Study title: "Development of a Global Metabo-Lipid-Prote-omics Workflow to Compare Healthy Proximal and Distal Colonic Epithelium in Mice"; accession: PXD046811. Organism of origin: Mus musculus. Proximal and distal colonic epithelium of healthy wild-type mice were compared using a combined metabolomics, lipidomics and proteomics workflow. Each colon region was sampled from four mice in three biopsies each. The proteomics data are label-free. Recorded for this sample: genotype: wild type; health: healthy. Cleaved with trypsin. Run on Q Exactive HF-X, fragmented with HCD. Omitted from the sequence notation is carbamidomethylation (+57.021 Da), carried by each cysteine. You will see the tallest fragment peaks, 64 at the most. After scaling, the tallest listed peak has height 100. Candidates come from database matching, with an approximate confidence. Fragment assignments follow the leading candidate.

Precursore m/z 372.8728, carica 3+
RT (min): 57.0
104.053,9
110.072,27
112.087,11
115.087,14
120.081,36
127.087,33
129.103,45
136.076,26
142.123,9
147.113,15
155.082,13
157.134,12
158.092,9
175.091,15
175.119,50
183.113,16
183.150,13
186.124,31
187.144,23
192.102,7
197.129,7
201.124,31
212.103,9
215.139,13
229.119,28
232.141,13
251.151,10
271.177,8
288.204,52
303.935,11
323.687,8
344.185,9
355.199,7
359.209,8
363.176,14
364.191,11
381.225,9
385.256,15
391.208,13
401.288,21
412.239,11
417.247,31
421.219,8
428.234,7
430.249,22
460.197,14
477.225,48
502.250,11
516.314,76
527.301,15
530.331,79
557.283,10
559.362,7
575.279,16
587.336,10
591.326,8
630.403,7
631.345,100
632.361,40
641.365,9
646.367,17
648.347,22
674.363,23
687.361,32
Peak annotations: {"104.053": "Imm-M", "112.087": "Imm-R-NH3", "158.092": "y1-NH3", "175.091": "a2", "175.119": "y1", "232.141": "y2", "344.185": "y6++", "412.239": "b4-H2O", "430.249": "b4", "460.197": "y4-NH3", "477.225": "y4", "527.301": "b5", "687.361": "y6"}
Call: AMKVPINMGR [almost certain]
PTMs: none
Formula: C47H85N15O12S2
Theoretical neutral mass: 1115.5944 Da
Mass error: +2.0 ppm
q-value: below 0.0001
Source protein: Epiplakin (Eppk1, Q8R0W0)
Position in protein: 1460-1469